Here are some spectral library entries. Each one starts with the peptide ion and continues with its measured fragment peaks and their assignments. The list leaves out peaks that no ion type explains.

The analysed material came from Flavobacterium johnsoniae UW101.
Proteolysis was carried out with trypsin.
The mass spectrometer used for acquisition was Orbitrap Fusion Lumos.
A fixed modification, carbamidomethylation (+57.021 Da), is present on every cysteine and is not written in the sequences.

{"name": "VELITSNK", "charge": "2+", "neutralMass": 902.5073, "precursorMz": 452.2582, "mz": [102.05,129.10,130.09,147.11,171.08,187.14,189.09,197.13,199.18,201.12,202.08,215.14,225.12,227.17,229.12,243.13,243.15,244.13,261.15,285.12,303.13,310.21,328.22,330.18,331.16,338.21,342.20,348.19,356.22,416.21,431.22,432.21,449.23,457.27,544.31,545.29,562.32,657.39,658.38,675.40,786.43,804.44], "intensity": [88,303,54,138,21,13,28,24,168,1000,17,83,15,110,967,59,18,93,264,27,27,28,55,26,57,19,116,347,19,23,56,60,839,11,40,12,410,49,30,767,72,279], "ion": ["imm(E)","y1-H2O+","y1-NH3+","y1+","internal TS-H2O","internal IT-CO","internal TS","internal IT-H2O","internal LI-CO","a2+","internal SN","internal IT","y4++","internal LI","b2+","internal EL","y2-H2O+","y2-NH3+","y2+","internal TSN-H2O","internal TSN","internal LIT-H2O","internal LIT","y3-H2O+","y3-NH3+","y6++","b3+","y3+","internal ELI","internal ITSN","y4-H2O+","y4-NH3+","y4+","internal ELIT","y5-H2O+","y5-NH3+","y5+","y6-H2O+","y6-NH3+","y6+","y7-H2O+","y7+"]}
Estimated probability: 99%

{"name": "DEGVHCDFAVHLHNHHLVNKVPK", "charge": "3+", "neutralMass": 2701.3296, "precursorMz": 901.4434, "mz": [217.08,226.15,227.14,243.14,244.16,245.08,251.15,252.11,275.12,298.10,302.10,342.21,343.23,413.12,494.17,502.25,510.23,538.22,698.25,813.28,884.88,885.38,932.35,960.35,1009.95,1031.38,1130.45,1180.56,1221.09,1221.58,1267.51,1380.58], "intensity": [116,296,55,107,1000,129,92,81,42,80,340,81,41,76,59,63,75,197,62,151,69,111,52,129,79,229,346,66,63,146,100,90], "ion": ["a2+","y2-H2O+","y2-NH3+","internal NK","y2+","b2+","internal HL","internal HN","internal HH","internal HC","b3+","internal VNK","y3+","internal HCD","internal CDFA","internal HLHN","a5+","b5+","b6+","b7+","b15++","b15++ 13C","a8+","b8+","b17++","b9+","b10+","b20++","b21-H2O++","b21-NH3++","b11+","b12+"]}
Estimated probability: 99%

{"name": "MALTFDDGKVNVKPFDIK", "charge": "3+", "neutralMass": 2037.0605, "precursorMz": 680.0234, "mz": [157.13,175.09,185.13,186.12,187.14,197.13,203.08,214.12,215.14,217.13,221.13,235.11,242.18,245.13,249.12,260.20,263.10,268.16,286.17,301.15,316.17,360.15,362.20,364.15,375.22,378.13,399.20,400.21,417.21,473.24,479.17,488.25,522.29,601.33,619.34,622.87,623.37,701.36,729.43,737.89,747.44,802.92,811.43,846.50,852.95,861.95,862.45,918.49,943.52,954.01,960.54,1041.61,1059.61,1187.71,1244.72,1474.78,1475.77], "intensity": [139,887,100,217,137,49,935,57,163,69,320,41,75,69,118,788,82,106,83,91,230,626,41,80,160,67,102,55,89,158,56,103,86,228,1000,64,74,74,58,130,341,45,191,91,72,210,278,85,44,55,372,42,377,52,88,58,65], "ion": ["internal AL-CO","a2+","internal AL","internal GK","internal LT-CO","internal LT-H2O","b2+","internal VN","internal LT","internal PF-CO","internal TF-CO","internal FD-CO","y2-H2O+","internal PF","internal TF","y2+","internal FD","internal ALT-H2O","internal ALT","internal DGK","b3+","internal PFD","internal LTF","internal TFD","y3+","internal FDD","b4-H2O+","internal DGKV","b4+","internal PFDI","internal TFDD","internal KPFD","y4+","y5-H2O+","y5+","y11++","y11++ 13C","b13-H2O++","y6-H2O+","y13++","y6+","y14-NH3++","y14++","y7+","y15-H2O++","y15++","y15++ 13C","y16++","y8-NH3+","y17++","y8+","y9-H2O+","y9+","y10+","y11+","y13+","y13+ 13C"]}
Estimated probability: 99%